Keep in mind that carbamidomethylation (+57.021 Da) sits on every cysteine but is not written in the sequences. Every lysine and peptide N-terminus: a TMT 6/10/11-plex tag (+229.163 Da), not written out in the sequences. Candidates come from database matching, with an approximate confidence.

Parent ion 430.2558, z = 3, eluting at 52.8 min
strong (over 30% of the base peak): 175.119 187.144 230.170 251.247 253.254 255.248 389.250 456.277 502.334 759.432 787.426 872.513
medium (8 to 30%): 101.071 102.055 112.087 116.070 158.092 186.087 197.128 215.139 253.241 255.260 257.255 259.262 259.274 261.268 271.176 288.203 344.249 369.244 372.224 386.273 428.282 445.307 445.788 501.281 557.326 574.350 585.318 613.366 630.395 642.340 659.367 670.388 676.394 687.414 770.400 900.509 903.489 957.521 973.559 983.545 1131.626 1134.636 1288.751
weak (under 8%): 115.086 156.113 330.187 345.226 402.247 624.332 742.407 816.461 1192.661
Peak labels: y1 +R = 175.119 | y2 +L = 288.203 | y3 +T = 389.250 | y4 +L = 502.334 | y5 +Q = 630.395 | y6 +G = 687.414 | y7 +E = 816.461 | y8 +S = 903.489 | b1 +R = 386.273 | b4 +SEG = 659.367 | b4++ = 330.187 | b5 +Q = 787.426 | b6 +L = 900.509 | b7++ +T = 501.281 | y1-NH3 = 158.092 | y2-NH3 = 271.176 | y3-NH3 = 372.224 | y5-NH3 = 613.366 | y6-NH3 = 670.388 | b2-NH3 = 456.277 | b3-NH3 = 585.318 | b4-NH3 = 642.340 | b5-NH3 = 770.400 | b7-H2O = 983.545 | a2 = 445.307 | a3 = 574.350 | a5 = 759.432 | a6 = 872.513 | prec = 1288.751 | internal GQ = 186.087 | internal LT-CO = 187.144 | internal LT-H2O = 197.128 | internal LT = 215.139 | imm Q = 101.071 | imm E = 102.055 | imm R-NH3 = 112.087 | tag ion = 230.170
First choice: RSEGQLTLR (99%)
Modifications: only the fixed ones | Elemental formula: C51[13C]4H98N17[15N]O17 | Calculated monoisotopic mass: 1287.7462 Da | Precursor mass error: -0.5 ppm | Bond coverage: 8 of 8 | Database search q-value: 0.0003 | Neutral mass: 1287.746 Da | Order not shown by the fragments: none

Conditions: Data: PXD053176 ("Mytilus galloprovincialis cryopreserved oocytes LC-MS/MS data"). The sample comes from Mytilus galloprovincialis. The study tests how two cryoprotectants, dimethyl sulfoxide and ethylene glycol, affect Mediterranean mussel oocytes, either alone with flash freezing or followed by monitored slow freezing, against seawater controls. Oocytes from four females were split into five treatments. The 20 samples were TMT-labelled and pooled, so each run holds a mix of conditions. Sample details: material: oocytes; multiplexed conditions: seawater control, DMSO 1.5 M, ethylene glycol 1.5 M, each cryoprotectant with flash freezing or monitored slow freezing; fraction: 4. Protease for the digest: trypsin. Instrument = LTQ Orbitrap Elite.